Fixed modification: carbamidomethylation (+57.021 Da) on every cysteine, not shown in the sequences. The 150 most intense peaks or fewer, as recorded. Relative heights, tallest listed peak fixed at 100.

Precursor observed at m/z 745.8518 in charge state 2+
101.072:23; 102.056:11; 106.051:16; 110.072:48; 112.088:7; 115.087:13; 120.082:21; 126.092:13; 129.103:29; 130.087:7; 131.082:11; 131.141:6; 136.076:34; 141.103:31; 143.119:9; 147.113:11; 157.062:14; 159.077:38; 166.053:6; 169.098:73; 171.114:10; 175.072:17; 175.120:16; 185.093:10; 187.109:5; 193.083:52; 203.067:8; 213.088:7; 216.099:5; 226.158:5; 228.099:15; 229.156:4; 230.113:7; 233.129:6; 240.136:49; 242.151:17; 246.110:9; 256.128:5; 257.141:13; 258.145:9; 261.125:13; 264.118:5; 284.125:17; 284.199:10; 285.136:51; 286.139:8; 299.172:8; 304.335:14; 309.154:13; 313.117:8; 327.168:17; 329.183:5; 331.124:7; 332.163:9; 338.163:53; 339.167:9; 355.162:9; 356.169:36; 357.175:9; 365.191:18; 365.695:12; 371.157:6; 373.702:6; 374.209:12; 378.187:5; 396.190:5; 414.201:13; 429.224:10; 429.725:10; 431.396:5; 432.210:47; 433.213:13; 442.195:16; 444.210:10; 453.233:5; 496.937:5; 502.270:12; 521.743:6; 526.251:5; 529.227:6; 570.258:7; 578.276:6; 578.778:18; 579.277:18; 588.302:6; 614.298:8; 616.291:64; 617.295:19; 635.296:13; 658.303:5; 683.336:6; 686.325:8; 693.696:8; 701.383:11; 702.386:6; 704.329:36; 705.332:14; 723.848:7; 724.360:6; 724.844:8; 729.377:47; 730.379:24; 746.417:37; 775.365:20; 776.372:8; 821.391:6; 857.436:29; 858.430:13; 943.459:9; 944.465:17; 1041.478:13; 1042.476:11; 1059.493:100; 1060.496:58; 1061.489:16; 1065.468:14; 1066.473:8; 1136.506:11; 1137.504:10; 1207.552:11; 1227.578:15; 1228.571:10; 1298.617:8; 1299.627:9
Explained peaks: 106.051 (y1 +S), 193.083 (y2 +S), 264.118 (y3 +A), 432.210 (y5 +PA), 285.136 (b2 +HF), 356.169 (b3 +A), 453.233 (b4 +P), 616.291 (b5 +Y), 729.377 (b6 +L), 857.436 (b7 +Q), 429.224 (b7++), 944.465 (b8 +S), 1059.493 (b9 +D), 578.778 (b10++ +P), 1227.578 (b11 +A), 614.298 (b11++), 1298.617 (b12 +A), 175.072 (y2-H2O), 246.110 (y3-H2O), 414.201 (y5-H2O), 529.227 (y6-H2O), 338.163 (b3-H2O), 1041.478 (b9-H2O), 521.743 (b9-NH3++), 570.258 (b10-NH3++), 257.141 (a2), 588.302 (a5), 701.383 (a6), 131.082 (internal-AS-CO), 141.103 (internal-AP-CO), 159.077 (internal-AS), 169.098 (internal-AP), 185.093 (internal-DP-CO), 203.067 (internal-SD), 213.088 (internal-DP), 216.099 (internal-QS), 230.113 (internal-AAS), 233.129 (internal-PY-CO), 240.136 (internal-PAA), 242.151 (internal-LQ), 261.125 (internal-PY), 284.125 (internal-DPA), 313.117 (internal-QSD-H2O), 327.168 (internal-PAAS), 329.183 (internal-LQS), 331.124 (internal-QSD), 332.163 (internal-APY), 355.162 (internal-DPAA), 371.157 (internal-SDPA), 374.209 (internal-PYL), 444.210 (internal-LQSD), 502.270 (internal-PYLQ), 704.329 (internal-PYLQSD), 101.072 (Q immonium), 110.072 (H immonium), 120.082 (F immonium), 136.076 (Y immonium), 286.139 (b2 M+1), 339.167 (b3-H2O M+1), 357.175 (b3 M+1), 429.725 (b7++ M+1), 433.213 (y5 M+1), 579.277 (b10++ M+1), 617.295 (b5 M+1), 702.386 (a6 M+1), 705.332 (internal-PYLQSD M+1), 730.379 (b6 M+1), 858.430 (b7 M+1), 1042.476 (b9-H2O M+1), 1060.496 (b9 M+1), 1061.489 (b9 M+2), 1228.571 (b11 M+1), 1299.627 (b12 M+1)
Best match: HFAPYLQSDPAASS
Match probability: 99%
Competing matches: nothing close
Mods: none
Molecular formula: C67H95N17O22
Calculated monoisotopic mass: 1489.6838 Da
Cleavages seen: 12 of 13
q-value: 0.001
Order not shown by the fragments: H1-F2

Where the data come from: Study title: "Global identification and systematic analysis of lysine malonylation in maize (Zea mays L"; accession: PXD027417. The sample was sourced from Zea mays. The digestion used trypsin. Spectra from Q Exactive Plus, fragmentation method HCD.